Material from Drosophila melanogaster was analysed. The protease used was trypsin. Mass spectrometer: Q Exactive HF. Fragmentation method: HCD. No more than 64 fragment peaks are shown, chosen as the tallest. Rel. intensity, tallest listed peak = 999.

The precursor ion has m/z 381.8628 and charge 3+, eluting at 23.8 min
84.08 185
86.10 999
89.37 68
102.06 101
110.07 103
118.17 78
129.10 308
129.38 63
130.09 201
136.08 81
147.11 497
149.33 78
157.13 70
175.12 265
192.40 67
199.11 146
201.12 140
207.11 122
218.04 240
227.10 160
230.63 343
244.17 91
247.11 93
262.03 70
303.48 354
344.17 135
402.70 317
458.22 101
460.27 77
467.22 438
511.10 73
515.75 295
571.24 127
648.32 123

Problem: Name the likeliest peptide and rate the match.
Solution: LPEAGTDERR 0.98

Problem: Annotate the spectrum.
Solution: 86.10 [Imm-L/I]; 467.22 [y8++]; 230.63 [y3++]; 402.70 [y7++]; 515.75 [y9++]; 175.12 [y1]; 227.10 [PE internal]; 199.11 [PE-CO internal]; 344.17 [y9+++]; 571.24 [PEAGTD internal]; 102.06 [Imm-E]; 458.22 [y8-H2O++]; 460.27 [y3]